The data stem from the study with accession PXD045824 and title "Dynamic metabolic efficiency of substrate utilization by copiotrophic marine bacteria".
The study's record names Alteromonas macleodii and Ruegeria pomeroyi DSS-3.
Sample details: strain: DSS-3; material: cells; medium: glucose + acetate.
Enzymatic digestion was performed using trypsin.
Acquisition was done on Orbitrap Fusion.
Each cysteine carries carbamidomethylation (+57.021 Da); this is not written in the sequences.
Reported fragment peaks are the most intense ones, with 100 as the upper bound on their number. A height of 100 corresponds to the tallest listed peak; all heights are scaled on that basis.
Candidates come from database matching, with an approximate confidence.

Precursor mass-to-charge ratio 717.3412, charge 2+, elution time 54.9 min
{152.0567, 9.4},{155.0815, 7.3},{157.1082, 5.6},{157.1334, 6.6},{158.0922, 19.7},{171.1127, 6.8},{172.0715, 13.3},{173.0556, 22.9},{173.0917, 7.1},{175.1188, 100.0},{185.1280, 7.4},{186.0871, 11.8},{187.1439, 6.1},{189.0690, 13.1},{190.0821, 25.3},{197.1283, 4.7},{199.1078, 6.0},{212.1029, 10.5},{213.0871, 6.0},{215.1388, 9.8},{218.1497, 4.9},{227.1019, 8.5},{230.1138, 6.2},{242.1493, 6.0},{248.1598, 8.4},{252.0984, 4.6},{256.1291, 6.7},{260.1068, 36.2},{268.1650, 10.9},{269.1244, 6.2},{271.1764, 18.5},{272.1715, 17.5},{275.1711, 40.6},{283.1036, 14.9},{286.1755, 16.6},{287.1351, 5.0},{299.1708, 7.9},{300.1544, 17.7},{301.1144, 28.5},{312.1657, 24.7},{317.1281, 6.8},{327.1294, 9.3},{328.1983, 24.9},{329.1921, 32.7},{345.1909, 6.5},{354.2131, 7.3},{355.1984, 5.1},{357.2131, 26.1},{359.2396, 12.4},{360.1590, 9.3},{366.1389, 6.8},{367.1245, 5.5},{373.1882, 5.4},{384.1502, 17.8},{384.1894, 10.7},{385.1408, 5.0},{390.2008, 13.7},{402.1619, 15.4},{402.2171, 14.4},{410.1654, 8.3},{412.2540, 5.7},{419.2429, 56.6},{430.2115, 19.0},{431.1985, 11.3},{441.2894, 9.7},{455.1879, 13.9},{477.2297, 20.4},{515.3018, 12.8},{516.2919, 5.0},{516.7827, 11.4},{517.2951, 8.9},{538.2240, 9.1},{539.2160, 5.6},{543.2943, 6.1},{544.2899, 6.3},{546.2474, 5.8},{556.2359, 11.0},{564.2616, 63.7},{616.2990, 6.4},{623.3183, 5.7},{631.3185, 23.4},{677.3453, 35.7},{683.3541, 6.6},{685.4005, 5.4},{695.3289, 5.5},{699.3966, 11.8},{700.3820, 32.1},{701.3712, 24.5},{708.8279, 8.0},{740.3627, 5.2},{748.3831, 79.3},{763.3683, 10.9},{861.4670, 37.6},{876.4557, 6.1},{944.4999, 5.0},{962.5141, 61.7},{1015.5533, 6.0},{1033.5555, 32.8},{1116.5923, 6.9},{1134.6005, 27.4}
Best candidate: GDNDRLFGGTPER
Probability correct: 99%
Modified residues: none
Elemental formula: C59H92N20O22
Theoretical neutral mass: 1432.6695 Da
Mass error: -1.2 ppm
Matched intensity: 15%
Protein's organism: Ruegeria pomeroyi
Residues whose order the peaks leave open: G1-D2, N3-D4, G8-E12
Fragment matches: 157.1082 = y1-H2O, 158.0922 = y1-NH3, 173.0556 = b2, 175.1188 = y1, 287.1351 = y2-NH3, 373.1882 = y7-H2O^2+, 384.1894 = y3-NH3, 516.7827 = y9^2+, 616.2990 = y6, 631.3185 = y11^2+, 708.8279 = parent-NH3^2+, 763.3683 = y7, 876.4557 = y8
Likely interfering peptide: DGQTATIAISSDGAK (2+), giving 218.1497 = y2, 275.1711 = y3, 301.1144 = b3, 390.2008 = y4, 402.1619 = b4, 477.2297 = y5, 564.2616 = y6, 677.3453 = y7, 748.3831 = y8, 861.4670 = y9, 962.5141 = y10, 1033.5555 = y11, 1134.6005 = y12